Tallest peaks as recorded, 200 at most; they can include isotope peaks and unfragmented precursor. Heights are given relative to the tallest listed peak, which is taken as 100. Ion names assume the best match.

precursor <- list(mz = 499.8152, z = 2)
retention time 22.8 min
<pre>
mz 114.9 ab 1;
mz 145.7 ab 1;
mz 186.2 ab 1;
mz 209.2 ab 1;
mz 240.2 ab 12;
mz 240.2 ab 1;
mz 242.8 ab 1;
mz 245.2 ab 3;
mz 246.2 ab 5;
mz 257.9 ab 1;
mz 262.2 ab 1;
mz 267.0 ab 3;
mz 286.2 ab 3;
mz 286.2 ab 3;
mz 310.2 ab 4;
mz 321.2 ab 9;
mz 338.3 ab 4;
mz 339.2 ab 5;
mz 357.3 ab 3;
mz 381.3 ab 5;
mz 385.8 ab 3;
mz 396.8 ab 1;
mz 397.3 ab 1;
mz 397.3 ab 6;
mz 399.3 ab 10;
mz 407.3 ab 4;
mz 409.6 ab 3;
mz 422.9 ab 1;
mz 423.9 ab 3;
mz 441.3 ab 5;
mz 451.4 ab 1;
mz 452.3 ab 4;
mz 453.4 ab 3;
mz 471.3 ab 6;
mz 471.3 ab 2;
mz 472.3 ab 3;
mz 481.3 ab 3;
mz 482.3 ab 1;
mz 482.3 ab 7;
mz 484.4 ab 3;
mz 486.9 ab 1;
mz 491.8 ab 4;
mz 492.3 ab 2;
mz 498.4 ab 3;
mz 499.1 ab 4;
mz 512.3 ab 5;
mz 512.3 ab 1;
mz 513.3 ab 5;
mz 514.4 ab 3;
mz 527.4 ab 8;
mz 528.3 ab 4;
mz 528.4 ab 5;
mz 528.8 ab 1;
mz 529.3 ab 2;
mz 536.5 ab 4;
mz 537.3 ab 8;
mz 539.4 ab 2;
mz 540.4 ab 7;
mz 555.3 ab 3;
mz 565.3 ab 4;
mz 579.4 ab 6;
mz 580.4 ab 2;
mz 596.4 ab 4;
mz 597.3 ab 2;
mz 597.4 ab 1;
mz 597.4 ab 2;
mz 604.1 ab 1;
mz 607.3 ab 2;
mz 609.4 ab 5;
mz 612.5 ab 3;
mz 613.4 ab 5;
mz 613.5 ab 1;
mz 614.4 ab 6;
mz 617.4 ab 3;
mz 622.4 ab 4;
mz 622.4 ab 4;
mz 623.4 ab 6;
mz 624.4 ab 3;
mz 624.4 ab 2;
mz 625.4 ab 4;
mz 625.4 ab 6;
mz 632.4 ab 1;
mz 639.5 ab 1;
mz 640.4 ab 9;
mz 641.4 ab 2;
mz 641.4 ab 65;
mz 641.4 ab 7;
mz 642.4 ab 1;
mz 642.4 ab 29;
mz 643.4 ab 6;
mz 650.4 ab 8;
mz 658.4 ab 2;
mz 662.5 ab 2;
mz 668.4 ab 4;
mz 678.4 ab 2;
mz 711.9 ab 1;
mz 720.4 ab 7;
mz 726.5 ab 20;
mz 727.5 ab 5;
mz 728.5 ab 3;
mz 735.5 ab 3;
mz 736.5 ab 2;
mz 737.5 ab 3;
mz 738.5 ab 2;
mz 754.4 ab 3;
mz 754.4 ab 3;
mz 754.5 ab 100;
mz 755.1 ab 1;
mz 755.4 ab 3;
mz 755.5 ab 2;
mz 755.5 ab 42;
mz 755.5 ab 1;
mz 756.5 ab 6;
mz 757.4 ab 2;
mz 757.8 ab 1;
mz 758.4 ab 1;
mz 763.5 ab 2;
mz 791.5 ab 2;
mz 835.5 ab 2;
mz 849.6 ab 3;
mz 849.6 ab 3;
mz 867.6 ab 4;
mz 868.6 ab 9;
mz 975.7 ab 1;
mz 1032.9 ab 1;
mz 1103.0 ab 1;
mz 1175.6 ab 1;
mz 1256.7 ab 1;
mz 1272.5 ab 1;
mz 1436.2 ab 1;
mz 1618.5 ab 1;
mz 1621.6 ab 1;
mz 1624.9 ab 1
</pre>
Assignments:
245.2	y2
641.4	b6
321.2	b6(2+)
754.5	b7
625.4	y6-18
338.3	b3-18
339.2	b3-17
623.4	b6-18
737.5	b7-17
849.6	b8-18
613.4	a6
726.5	a7
First choice: NKLDGLIIL, 90%
PTMs: none | Precursor error: -1.3 ppm | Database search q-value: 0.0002 | Protein's organism: Saccharomyces cerevisiae | Cleavage: one end was not made by the enzyme

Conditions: Organism of origin: Saccharomyces cerevisiae. Label-free proteomics of vacuoles isolated from wild-type and vps35Δ (retromer-deficient) Saccharomyces cerevisiae BY4741 cells harvested at stationary phase. The aim is to identify retromer cargoes that accumulate on vacuoles when retromer fails and that promote vacuolar membrane curvature linked to lipid droplet degradation. Experimental condition: strain: BY4741; material: isolated vacuoles; genotype: wild type; time: stationary phase. Proteins were cut into peptides with trypsin. Fragment m/z values are accurate only to about 0.5.